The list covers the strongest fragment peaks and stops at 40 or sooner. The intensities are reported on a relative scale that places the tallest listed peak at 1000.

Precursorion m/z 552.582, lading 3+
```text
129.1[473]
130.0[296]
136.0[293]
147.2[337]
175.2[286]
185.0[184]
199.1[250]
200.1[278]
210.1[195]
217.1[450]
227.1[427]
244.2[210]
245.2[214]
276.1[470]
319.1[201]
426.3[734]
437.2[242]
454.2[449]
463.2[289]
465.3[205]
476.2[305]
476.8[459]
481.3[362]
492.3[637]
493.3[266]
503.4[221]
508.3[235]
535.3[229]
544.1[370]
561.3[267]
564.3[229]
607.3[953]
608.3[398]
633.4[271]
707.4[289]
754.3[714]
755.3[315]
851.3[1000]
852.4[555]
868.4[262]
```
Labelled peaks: [(175.2, "y1"), (276.1, "y2"), (492.3, "y4"), (607.3, "y5"), (754.3, "y6"), (851.3, "y7"), (426.3, "y7^2+"), (200.1, "b2"), (481.3, "b5-H3PO4"), (561.3, "b5-H2O"), (707.4, "b7-H3PO4"), (476.2, "b9-H3PO4^2+"), (493.3, "y4 isotope"), (608.3, "y5 isotope"), (755.3, "y6 isotope"), (852.4, "y7 isotope")]
Ranking: {"AKT[Phospho]PTPEPFDSETR": "low, 60%", "AKTPT[Phospho]PEPFDSETR": "very low, 35%"}
Too few site-determining ions to place the modification firmly.
Protein: Nuclear receptor-binding protein 2 (Nrbp2, Q91V36)
Species: Mus musculus

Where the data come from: Origin (species): Mus musculus. The data come from Orbitrap Fusion Lumos. Fragment m/z values are accurate only to about 0.5.